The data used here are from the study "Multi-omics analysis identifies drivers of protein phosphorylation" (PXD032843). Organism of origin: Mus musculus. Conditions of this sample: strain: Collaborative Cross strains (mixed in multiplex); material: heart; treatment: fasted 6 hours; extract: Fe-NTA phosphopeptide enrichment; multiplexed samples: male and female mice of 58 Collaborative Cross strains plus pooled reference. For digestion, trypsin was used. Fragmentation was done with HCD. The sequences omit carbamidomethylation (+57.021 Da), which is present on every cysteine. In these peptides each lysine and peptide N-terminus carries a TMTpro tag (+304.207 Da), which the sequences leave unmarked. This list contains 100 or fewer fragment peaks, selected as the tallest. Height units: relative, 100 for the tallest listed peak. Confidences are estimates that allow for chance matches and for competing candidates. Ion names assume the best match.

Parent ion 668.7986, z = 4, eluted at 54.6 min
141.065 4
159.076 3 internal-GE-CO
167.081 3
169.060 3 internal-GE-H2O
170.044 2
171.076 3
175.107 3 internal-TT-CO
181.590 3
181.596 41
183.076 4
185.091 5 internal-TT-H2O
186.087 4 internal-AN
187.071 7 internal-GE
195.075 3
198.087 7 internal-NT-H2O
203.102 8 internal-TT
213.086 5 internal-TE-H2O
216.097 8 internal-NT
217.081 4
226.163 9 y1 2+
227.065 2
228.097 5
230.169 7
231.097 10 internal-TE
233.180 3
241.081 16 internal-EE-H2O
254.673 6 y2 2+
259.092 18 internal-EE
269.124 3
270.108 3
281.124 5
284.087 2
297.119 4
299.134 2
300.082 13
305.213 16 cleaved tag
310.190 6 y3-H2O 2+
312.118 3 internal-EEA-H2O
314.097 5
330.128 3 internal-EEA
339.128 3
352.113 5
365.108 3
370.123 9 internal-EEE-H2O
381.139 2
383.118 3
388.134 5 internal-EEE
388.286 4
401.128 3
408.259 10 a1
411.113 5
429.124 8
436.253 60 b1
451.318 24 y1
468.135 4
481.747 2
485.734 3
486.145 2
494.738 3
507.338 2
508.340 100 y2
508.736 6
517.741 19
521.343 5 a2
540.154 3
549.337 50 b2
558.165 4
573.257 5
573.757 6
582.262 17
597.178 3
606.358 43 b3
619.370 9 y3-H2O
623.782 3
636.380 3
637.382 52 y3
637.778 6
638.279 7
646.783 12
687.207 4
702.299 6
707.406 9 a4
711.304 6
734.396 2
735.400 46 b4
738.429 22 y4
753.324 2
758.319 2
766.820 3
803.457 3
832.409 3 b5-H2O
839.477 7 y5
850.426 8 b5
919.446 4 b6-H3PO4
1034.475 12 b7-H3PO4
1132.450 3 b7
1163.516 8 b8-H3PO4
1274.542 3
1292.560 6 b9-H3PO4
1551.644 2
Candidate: MLGEDS[Phospho]DEEEEANTTEGK
Reliability: near certain, 99%
Chemical formula: C93[13C]14H173N22[15N]4O48PS | Theoretical neutral mass: 2671.1705 Da | Share of listed intensity explained: 68% | Bonds covered: 11 of 17 | From protein: Solute carrier family 4 (anion exchanger), member 1, adaptor protein (Slc4a1ap, E9PX68) | Organism: Mus musculus | Measured neutral mass: 2671.165 Da | Order not fixed by the main ion series: S6-D7, E8-N13